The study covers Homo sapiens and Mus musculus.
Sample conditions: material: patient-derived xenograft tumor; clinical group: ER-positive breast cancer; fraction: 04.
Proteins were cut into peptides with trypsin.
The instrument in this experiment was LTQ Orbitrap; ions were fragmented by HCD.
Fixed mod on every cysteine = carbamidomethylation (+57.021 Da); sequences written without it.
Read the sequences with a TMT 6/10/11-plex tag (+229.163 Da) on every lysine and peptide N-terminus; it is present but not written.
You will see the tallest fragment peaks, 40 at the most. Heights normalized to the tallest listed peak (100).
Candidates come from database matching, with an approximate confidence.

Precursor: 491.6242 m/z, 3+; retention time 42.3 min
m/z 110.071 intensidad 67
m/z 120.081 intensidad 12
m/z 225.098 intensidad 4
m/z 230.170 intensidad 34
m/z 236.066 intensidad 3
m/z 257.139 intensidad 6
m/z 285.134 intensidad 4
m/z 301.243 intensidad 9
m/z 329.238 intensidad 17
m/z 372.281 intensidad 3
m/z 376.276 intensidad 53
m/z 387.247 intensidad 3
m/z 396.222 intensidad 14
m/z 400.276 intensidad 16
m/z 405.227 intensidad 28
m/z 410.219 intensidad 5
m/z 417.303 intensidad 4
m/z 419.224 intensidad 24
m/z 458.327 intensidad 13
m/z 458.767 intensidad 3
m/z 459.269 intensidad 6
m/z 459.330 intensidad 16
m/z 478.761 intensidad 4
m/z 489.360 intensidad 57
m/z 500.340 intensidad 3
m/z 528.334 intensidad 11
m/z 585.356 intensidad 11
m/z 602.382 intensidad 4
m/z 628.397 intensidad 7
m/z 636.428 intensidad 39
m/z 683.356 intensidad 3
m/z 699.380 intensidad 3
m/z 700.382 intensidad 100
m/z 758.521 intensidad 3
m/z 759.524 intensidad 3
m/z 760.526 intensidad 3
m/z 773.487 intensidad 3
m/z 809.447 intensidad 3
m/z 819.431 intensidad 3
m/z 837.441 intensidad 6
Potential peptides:
1. VAQGDHFIK - confident, 99%
Formula: C62[13C]8H111N15[15N]2O17 | Precursor mass error: -3.1 ppm | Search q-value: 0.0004 | Organism: Homo sapiens | Stretches of unproven order: none
Matched peaks: 376.276 -> y1, 489.360 -> y2, 636.428 -> y3, 773.487 -> y4, 387.247 -> y4++, 329.238 -> b1, 400.276 -> b2, 528.334 -> b3, 585.356 -> b4, 700.382 -> b5, 837.441 -> b6, 419.224 -> b6++, 683.356 -> b5-NH3, 819.431 -> b6-H2O, 410.219 -> b6-H2O++, 301.243 -> a1, 372.281 -> a2, 500.340 -> a3, 809.447 -> a6, 257.139 -> int HF-CO, 285.134 -> int HF, 110.071 -> Imm-H, 120.081 -> Imm-F, 230.170 -> tag ion